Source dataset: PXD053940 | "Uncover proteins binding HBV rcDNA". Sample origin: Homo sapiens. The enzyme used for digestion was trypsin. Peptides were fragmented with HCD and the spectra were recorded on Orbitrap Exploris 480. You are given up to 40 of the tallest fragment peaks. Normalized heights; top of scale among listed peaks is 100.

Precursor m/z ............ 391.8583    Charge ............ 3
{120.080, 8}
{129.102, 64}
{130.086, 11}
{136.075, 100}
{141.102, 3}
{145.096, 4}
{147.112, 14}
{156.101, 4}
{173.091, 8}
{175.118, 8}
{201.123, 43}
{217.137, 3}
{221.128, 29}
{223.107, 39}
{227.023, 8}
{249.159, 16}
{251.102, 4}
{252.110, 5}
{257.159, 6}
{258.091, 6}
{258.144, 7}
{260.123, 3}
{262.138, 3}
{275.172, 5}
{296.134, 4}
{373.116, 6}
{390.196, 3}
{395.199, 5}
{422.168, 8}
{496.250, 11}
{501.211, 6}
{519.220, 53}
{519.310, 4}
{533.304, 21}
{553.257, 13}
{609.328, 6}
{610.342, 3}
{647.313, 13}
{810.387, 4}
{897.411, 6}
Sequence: LYSYKPC(cam)DK
Certainty: 99%
Mods: carbamidomethylation on C7
Matched intensity: 61%
Bond coverage: 6 of 8
Protein: Bifunctional 3'-5' exonuclease/ATP-dependent helicase WRN (WRN, Q14191)
Position in protein: 1109-1117
Residues whose order the peaks leave open: L1-Y2, S3-Y4
Peaks accounted for:
129.10: y1-H2O
130.09: y1-NH3
136.08: imm Y
147.11: y1
223.11: internal YS-CO
249.16: a2
251.10: internal YS
258.09: internal PC(cam)
262.14: y2
373.12: internal PC(cam)D
422.17: y3
501.21: y4-H2O
519.22: y4
647.31: y5
897.41: y7